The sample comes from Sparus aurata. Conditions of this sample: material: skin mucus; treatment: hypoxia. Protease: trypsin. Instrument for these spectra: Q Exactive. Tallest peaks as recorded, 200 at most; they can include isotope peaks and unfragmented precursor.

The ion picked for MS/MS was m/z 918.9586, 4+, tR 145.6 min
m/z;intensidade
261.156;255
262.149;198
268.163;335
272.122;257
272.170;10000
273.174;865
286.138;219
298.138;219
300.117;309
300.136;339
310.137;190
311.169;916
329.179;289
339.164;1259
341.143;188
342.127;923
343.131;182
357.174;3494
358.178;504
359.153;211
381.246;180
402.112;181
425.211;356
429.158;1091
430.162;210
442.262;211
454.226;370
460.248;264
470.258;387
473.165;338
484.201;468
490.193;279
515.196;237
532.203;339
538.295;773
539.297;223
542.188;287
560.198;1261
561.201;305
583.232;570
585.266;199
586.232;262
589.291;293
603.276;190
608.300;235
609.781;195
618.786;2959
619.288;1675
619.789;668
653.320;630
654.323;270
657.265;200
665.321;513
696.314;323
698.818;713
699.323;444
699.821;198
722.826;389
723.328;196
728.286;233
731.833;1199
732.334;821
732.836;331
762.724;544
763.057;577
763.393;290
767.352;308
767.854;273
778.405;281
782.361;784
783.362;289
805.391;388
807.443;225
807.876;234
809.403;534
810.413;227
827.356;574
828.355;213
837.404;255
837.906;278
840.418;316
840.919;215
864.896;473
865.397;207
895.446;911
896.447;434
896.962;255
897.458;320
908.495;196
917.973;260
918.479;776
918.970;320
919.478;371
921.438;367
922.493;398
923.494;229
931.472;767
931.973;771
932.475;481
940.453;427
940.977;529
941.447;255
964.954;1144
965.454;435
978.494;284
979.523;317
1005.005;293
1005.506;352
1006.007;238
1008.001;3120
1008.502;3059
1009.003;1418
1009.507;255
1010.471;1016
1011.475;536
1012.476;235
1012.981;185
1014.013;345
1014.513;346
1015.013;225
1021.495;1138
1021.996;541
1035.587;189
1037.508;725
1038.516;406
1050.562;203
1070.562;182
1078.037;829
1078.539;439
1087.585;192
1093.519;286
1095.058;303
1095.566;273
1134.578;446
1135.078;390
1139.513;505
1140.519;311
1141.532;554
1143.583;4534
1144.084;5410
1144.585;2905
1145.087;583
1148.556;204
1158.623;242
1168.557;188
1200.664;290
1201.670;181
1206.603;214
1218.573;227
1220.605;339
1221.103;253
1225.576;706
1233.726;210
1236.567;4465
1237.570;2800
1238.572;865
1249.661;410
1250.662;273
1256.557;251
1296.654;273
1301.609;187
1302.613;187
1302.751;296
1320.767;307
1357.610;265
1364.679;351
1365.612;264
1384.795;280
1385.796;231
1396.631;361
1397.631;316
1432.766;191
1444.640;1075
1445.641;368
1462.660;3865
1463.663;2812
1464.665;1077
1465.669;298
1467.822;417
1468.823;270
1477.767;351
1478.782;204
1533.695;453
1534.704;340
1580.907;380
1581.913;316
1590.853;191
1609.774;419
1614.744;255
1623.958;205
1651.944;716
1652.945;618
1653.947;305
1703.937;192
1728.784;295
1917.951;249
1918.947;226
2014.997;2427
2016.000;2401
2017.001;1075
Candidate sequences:
- SPDEMPAVLISRPQTGLSFLAPEPEDLEDLYSR: 99%
Matched intensity: 37%; Protein match: 26S proteasome regulatory subunit 6B (PSMC4, A0A671Y2M8); Organism: Sparus aurata; Order not fixed by the main ion series: S1-D3, P6-A7, L9-R12, P13-G16, S18-F19, S32-R33
Ion assignments: {"1236.567": "y10", "1462.660": "y12", "618.786": "y10++", "1463.663": "y12 13C", "1237.570": "y10 13C", "619.288": "y10++ 13C", "560.198": "b5", "731.833": "y12++", "429.158": "b4", "1464.665": "y12 13C2", "1444.640": "y12-H2O", "1010.471": "y8", "342.127": "int(PDE)", "895.446": "y7", "1238.572": "y10 13C2", "732.334": "y12++ 13C", "782.361": "y6", "538.295": "y4", "931.973": "b18-H2O++ 13C", "931.472": "b18-H2O++", "619.789": "y10++ 13C2", "653.320": "y5", "827.356": "b8", "1011.475": "y8 13C", "1139.513": "y9", "932.475": "b18-H2O++ 13C2", "1533.695": "y13", "896.447": "y7 13C", "722.826": "y12-H2O++", "1445.641": "y12-H2O 13C", "425.211": "y3", "1005.506": "b19-H2O++ 13C", "1014.513": "b19++ 13C", "1014.013": "b19++", "1534.704": "y13 13C", "300.136": "int(MPA)", "532.203": "a5", "473.165": "int(PDEM)", "268.163": "int(PAV)", "732.836": "y12++ 13C2", "897.458": "b17++ 13C", "840.418": "b16++", "1140.519": "y9 13C", "300.117": "b3", "767.352": "y13++", "561.201": "b5 13C", "1465.669": "y12 13C3", "1005.005": "b19-H2O++", "783.362": "y6 13C", "542.188": "b5-H2O", "767.854": "y13++ 13C", "1296.654": "b12", "654.323": "y5 13C", "1365.612": "y11", "272.122": "a3", "896.962": "b17++", "1006.007": "b19-H2O++ 13C2", "1012.476": "y8 13C2", "728.286": "b7", "1015.013": "b19++ 13C2", "539.297": "y4 13C", "298.138": "int(APE)", "840.919": "b16++ 13C", "828.355": "b8 13C", "430.162": "b4 13C", "262.149": "y2", "723.328": "y12-H2O++ 13C", "609.781": "y10-H2O++", "343.131": "int(PDE) 13C", "381.246": "int(PAVL)"}
Further peaks fit a co-eluting peptide: LFQDESFPALPSSLGFNELGPNSYK (3+), giving b2 261.156, y5 608.300, y6 665.321, y7 778.405, y9 1021.495, b10 1148.556, y10 1168.557, y11 1225.576, y15 1609.774